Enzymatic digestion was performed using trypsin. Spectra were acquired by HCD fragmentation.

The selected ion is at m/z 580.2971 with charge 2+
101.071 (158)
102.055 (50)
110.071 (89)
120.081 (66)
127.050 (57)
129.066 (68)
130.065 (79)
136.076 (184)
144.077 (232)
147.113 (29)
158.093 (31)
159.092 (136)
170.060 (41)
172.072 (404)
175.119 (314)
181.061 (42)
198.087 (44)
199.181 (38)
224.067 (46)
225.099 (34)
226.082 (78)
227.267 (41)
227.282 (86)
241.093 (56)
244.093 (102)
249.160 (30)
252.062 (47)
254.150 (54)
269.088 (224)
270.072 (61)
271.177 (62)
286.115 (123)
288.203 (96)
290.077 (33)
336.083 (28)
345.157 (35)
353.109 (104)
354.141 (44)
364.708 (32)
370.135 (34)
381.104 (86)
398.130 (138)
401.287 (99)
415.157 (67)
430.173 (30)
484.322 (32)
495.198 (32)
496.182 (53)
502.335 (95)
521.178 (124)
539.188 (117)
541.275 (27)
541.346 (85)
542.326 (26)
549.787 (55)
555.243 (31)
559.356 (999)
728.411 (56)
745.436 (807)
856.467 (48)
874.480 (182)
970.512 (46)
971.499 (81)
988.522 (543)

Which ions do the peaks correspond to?
175.119 → y1 +R
288.203 → y2 +L
401.287 → y3 +L
502.335 → y4 +T
559.356 → y5 +G
745.436 → y6 +W
874.480 → y7 +E
988.522 → y8 +N
172.072 → b1 +[Carbamyl]-Q
286.115 → b2 +N
415.157 → b3 +E
158.093 → y1-NH3
271.177 → y2-NH3
484.322 → y4-H2O
541.346 → y5-H2O
542.326 → y5-NH3
728.411 → y6-NH3
364.708 → y6-NH3^2
856.467 → y7-H2O
970.512 → y8-H2O
971.499 → y8-NH3
269.088 → b2-NH3
398.130 → b3-NH3
144.077 → a1
226.082 → internal NE-H2O
244.093 → internal NE
345.157 → internal WGT
430.173 → internal NEW
101.071 → Q immonium
102.055 → E immonium
159.092 → W immonium

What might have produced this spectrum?
[Carbamyl]-QNEWGTLLR
Match confidence: 85%

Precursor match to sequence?
Taking 580.2964 as the calculated m/z, the error equals +1.3 ppm.

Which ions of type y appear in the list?
y1, y2, y3, y4, y5, y6, y7 and y8.

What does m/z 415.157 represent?
Ion: b3. m/z: 415.157. Corresponds to the first 3 residues (QNE), charge 1+.